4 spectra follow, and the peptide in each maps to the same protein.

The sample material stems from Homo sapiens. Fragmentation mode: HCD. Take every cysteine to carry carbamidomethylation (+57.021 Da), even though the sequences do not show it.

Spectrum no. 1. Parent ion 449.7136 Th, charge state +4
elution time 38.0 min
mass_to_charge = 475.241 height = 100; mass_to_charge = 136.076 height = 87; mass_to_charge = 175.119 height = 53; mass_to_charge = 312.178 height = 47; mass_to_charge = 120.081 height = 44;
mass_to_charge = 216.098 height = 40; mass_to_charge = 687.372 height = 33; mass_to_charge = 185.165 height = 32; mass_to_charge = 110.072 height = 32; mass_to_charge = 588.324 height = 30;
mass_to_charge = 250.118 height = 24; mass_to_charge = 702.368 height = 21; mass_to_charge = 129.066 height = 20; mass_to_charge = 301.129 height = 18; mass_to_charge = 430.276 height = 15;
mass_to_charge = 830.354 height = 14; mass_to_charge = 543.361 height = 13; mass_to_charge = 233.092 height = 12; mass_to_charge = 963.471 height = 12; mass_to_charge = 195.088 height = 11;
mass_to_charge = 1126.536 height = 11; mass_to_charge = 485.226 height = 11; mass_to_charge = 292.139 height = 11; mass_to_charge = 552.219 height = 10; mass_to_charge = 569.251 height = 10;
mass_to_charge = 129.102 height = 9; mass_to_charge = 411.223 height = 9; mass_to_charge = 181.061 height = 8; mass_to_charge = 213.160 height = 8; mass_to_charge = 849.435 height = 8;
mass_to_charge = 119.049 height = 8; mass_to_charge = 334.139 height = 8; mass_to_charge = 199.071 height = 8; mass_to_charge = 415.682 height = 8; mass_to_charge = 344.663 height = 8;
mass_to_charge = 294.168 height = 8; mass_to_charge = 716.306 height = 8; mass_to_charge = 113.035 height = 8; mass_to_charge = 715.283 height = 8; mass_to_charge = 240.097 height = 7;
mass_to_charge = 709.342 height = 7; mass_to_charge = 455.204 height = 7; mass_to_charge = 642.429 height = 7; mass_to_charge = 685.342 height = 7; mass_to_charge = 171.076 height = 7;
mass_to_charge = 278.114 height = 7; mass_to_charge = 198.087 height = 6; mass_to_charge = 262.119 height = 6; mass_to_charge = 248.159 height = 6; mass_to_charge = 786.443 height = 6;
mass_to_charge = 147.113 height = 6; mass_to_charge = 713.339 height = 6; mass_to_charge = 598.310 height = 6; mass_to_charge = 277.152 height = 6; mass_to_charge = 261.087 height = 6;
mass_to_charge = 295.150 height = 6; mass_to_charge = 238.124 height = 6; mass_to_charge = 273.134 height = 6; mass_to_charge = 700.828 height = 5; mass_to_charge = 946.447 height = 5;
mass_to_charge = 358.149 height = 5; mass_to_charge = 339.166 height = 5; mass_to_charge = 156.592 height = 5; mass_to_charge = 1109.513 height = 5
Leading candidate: TNYPGHYNFNIYHR (99%)
Peak annotations:
110.07: imm(H)
120.08: imm(F)
136.08: imm(Y)
156.59: y2++
175.12: y1
195.09: int. GH
198.09: b2-H2O
199.07: b2-NH3
216.10: b2
238.12: y3++
250.12: int. NY-CO
262.12: int. NF
273.13: int. HY-CO
277.15: int. IY
278.11: int. NY
292.14: int. PGH
294.17: y2-H2O
295.15: y2-NH3
301.13: int. HY
312.18: y2
358.15: int. GHY
455.20: int. YPGH
475.24: y3
588.32: y4
685.34: y5-NH3
700.83: y11-NH3++
702.37: y5
709.34: y11++
849.44: y6
946.45: y7-NH3
963.47: y7
1109.51: y8-NH3
1126.54: y8

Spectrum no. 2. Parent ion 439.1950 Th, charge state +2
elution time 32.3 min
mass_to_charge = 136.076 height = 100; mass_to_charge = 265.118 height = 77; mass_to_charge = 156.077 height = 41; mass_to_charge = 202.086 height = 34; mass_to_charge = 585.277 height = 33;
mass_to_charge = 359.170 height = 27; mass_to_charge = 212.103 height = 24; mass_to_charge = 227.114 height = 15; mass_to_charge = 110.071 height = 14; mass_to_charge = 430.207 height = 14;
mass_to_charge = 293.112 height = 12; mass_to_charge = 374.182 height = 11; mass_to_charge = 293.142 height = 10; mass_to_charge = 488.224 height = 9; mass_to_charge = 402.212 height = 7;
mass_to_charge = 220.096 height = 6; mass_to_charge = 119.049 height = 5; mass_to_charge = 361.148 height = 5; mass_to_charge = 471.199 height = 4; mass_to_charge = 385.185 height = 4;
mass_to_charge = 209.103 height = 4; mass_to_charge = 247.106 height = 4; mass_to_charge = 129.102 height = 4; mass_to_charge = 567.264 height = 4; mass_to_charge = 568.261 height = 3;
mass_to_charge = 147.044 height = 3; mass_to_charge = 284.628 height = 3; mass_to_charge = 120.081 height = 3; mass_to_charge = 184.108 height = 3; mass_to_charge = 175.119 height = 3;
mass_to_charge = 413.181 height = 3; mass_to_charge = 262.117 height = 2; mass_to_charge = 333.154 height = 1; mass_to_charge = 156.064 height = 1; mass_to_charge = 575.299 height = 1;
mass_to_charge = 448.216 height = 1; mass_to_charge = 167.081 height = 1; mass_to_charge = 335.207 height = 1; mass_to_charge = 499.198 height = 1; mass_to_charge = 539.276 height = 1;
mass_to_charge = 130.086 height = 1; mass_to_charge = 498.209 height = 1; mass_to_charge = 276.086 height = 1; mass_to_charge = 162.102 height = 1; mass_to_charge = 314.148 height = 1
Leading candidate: YEPNFAH (99%)
Peak annotations:
110.07: imm(H)
120.08: imm(F)
136.08: imm(Y)
156.08: y1
184.11: int. PN-CO
209.10: y2-H2O
212.10: int. PN
227.11: y2
262.12: int. NF
265.12: a2
284.63: y5-NH3++
293.11: b2
293.14: y5++
333.15: int. NFA
359.17: int. PNF
374.18: y3
430.21: int. PNFA
471.20: y4-NH3
488.22: y4
585.28: y5

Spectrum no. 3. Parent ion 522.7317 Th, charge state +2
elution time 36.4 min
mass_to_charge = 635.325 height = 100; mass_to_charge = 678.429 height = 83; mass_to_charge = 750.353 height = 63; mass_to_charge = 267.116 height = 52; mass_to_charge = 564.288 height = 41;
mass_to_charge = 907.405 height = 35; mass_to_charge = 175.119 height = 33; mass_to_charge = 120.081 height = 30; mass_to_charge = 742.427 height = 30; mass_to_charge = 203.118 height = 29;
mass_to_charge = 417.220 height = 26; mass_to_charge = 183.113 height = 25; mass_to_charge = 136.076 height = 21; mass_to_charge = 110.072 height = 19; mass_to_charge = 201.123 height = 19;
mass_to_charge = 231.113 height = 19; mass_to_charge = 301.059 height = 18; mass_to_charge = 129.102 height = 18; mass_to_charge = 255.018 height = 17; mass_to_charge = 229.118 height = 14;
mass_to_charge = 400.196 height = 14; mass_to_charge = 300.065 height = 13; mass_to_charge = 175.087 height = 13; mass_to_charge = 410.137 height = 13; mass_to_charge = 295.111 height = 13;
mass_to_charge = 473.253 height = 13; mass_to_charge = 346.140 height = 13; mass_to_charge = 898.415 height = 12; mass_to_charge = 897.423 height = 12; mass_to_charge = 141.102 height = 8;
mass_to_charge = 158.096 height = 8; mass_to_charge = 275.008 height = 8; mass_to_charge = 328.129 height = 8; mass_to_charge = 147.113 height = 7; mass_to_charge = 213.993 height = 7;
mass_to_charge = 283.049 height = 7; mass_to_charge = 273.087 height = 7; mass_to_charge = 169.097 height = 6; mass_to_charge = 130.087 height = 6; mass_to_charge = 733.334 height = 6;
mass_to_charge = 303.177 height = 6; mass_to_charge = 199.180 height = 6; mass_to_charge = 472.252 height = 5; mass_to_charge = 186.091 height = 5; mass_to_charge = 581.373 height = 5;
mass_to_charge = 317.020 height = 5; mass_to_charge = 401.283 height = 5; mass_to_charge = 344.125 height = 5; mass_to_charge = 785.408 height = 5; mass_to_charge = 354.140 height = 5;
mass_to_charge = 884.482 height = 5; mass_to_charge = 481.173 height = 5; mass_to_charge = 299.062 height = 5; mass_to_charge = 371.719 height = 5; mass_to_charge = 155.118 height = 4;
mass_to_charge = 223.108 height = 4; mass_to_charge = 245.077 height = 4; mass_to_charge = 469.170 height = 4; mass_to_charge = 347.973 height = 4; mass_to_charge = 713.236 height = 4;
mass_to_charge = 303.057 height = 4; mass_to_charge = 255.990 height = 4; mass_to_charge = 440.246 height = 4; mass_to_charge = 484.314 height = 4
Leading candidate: M(+15.99)FDAFNQR (99%)
Peak annotations:
120.08: imm(F)
175.12: y1
231.11: b2-CH4SO
267.12: a2
295.11: b2
303.18: y2
346.14: b3-CH4SO
400.20: y3-NH3
410.14: b3
417.22: y3
481.17: b4
564.29: y4
635.33: y5
750.35: y6
897.42: y7

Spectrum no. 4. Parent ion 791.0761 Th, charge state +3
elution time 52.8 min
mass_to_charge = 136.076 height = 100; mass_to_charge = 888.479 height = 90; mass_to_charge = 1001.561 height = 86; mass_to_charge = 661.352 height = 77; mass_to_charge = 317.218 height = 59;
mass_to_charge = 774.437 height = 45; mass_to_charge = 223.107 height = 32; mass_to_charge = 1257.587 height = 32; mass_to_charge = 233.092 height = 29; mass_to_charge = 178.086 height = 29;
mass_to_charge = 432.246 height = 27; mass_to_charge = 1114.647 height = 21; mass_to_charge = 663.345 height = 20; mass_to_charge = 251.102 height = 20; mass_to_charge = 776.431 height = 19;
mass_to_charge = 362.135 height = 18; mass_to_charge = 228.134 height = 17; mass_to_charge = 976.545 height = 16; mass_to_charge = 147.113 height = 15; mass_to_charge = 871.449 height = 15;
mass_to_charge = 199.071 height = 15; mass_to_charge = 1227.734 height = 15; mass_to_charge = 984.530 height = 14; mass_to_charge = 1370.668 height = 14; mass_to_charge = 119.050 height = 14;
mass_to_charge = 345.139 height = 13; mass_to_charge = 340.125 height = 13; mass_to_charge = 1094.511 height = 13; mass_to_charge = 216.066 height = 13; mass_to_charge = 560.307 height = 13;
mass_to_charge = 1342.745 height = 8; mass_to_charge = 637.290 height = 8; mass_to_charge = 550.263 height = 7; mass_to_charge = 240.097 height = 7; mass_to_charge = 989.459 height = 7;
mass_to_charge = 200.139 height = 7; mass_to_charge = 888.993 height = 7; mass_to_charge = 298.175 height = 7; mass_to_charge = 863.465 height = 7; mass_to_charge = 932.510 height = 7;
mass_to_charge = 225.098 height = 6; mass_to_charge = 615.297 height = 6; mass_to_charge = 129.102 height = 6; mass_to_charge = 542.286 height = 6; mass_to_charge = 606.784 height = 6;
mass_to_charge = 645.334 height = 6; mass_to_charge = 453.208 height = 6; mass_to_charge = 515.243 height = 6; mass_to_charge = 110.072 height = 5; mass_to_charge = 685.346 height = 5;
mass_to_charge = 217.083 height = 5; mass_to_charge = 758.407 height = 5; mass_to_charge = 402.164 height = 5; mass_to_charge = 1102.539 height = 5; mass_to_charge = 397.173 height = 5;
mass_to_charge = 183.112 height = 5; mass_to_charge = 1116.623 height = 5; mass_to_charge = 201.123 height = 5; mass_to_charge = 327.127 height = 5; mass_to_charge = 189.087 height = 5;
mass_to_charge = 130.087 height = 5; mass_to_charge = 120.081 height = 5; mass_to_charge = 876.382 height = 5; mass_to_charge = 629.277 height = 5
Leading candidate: YSEQSPLSHDLILNLTQDGIK (99%)
Peak annotations:
110.07: imm(H)
129.10: y1-H2O
130.09: y1-NH3
136.08: imm(Y)
147.11: y1
183.11: int. LS-H2O
189.09: int. SE-CO
199.07: int. SE-H2O
200.14: int. LN-CO
201.12: int. LS
217.08: int. SE
223.11: a2
225.10: int. SH
228.13: int. LN
233.09: b2-H2O
251.10: b2
298.18: int. SPL
317.22: y3
327.13: int. SEQ-H2O
340.13: int. SHD
345.14: int. SEQ
362.14: b3-H2O
402.16: int. TQDG
432.25: y4
453.21: int. LSHD
515.24: b9++
542.29: y5-H2O
550.26: int. PLSHD
560.31: y5
661.35: y6
663.35: int. PLSHDL
774.44: y7
871.45: y8-NH3
888.48: y8
888.99: y16++
932.51: y17++
984.53: y9-NH3
1001.56: y9
1114.65: y10
1227.73: y11
1257.59: b11
1342.75: y12
1370.67: b12

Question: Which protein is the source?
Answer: Phagosome assembly factor 1 (PHAF1, Q9BSU1).

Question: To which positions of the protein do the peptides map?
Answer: YSEQSPLSHDLILNLTQDGIK (46-66), MFDAFNQR (68-75), YEPNFAH (149-155), TNYPGHYNFNIYHR (311-324).

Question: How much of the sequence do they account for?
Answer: They account for 50 of the protein's 422 residues (12%).